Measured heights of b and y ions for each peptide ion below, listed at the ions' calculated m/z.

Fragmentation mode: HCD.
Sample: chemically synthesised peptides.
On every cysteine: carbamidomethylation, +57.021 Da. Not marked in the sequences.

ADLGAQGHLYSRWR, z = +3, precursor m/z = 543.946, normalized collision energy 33
[175.119,3%] y1
[187.071,7%] b2
[300.155,1%] b3
[357.177,2%] b4
[361.198,1%] y2
[440.743,1%] y6²⁺
[509.272,3%] y7²⁺
[537.783,17%] y8²⁺
[601.812,17%] y9²⁺
[637.331,21%] y10²⁺
[665.842,100%] y11²⁺
[722.384,28%] y12²⁺
[779.897,10%] y13²⁺
[863.437,1%] b9

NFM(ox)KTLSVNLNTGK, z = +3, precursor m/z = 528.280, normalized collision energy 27
[147.113,3%] y1
[204.134,6%] y2
[262.119,9%] b2
[305.182,9%] y3
[319.652,1%] b5²⁺
[323.680,2%] y6²⁺
[373.214,3%] y7²⁺
[409.154,2%] b3
[416.730,3%] y8²⁺
[419.225,28%] y4
[419.710,3%] b7²⁺
[526.266,2%] b9²⁺
[532.309,31%] y5
[537.249,2%] b4
[587.843,10%] y11²⁺
[638.297,13%] b5
[646.352,100%] y6
[661.361,35%] y12²⁺
[734.895,10%] y13²⁺
[745.420,23%] y7
[751.381,8%] b6
[832.452,35%] y8
[838.413,22%] b7
[937.481,2%] b8
[945.536,8%] y9
[1046.584,7%] y10

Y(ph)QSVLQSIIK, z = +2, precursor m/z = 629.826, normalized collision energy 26
[147.113,9%] y1
[260.197,9%] y2
[372.096,64%] b2
[373.281,3%] y3
[459.128,8%] b3
[460.313,15%] y4
[508.311,3%] y9²⁺
[558.196,3%] b4
[588.372,18%] y5
[671.280,3%] b5
[701.456,53%] y6
[799.339,2%] b6
[800.524,21%] y7
[887.556,100%] y8
[1112.539,1%] b9

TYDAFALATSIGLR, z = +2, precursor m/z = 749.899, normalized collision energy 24
[175.119,6%] y1
[265.118,25%] b2
[288.203,8%] y2
[345.224,25%] y3
[380.145,41%] b3
[451.182,37%] b4
[458.309,15%] y4
[524.811,1%] y10²⁺
[545.341,30%] y5
[598.251,22%] b5
[617.843,2%] y12²⁺
[646.388,61%] y6
[669.288,27%] b6
[717.425,100%] y7
[782.372,21%] b7
[830.509,72%] y8
[853.409,13%] b8
[901.547,82%] y9
[954.457,6%] b9
[1048.615,41%] y10
[1119.652,14%] y11
[1211.594,2%] b12
[1234.679,31%] y12

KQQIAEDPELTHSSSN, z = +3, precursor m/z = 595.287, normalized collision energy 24
[133.061,33%] y1
[220.093,14%] y2
[257.161,2%] b2
[285.174,5%] b5²⁺
[349.695,6%] b6²⁺
[373.177,4%] y7²⁺
[385.219,5%] b3
[394.157,2%] y4
[407.209,10%] b7²⁺
[455.735,9%] b8²⁺
[486.225,100%] y9²⁺
[498.303,17%] b4
[520.256,8%] b9²⁺
[531.216,6%] y5
[543.739,10%] y10²⁺
[569.341,16%] b5
[576.798,3%] b10²⁺
[608.260,2%] y11²⁺
[627.322,1%] b11²⁺
[632.263,20%] y6
[643.778,2%] y12²⁺
[695.852,4%] b12²⁺
[698.383,16%] b6
[739.368,5%] b13²⁺
[745.348,24%] y7
[782.884,15%] b14²⁺
[813.410,73%] b7
[826.400,38%] b15²⁺
[874.390,8%] y8
[971.443,16%] y9
[1039.505,10%] b9
[1086.470,3%] y10

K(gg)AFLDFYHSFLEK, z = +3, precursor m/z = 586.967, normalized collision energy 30
[147.113,43%] y1
[276.155,18%] y2
[314.182,24%] b2
[345.184,1%] b5²⁺
[380.703,40%] y6²⁺
[389.239,9%] y3
[461.251,19%] b3
[462.235,16%] y7²⁺
[535.769,36%] y8²⁺
[568.780,6%] b8²⁺
[574.335,5%] b4
[593.282,30%] y9²⁺
[612.296,10%] b9²⁺
[623.340,52%] y5
[649.824,37%] y10²⁺
[685.830,9%] b10²⁺
[689.362,20%] b5
[723.359,100%] y11²⁺
[742.372,13%] b11²⁺
[758.877,45%] y12²⁺
[760.399,52%] y6
[806.893,5%] b12²⁺
[836.430,16%] b6
[923.462,17%] y7
[999.493,8%] b7
[1070.531,8%] y8
[1185.557,16%] y9
[1298.642,5%] y10
[1370.653,2%] b10
[1445.710,2%] y11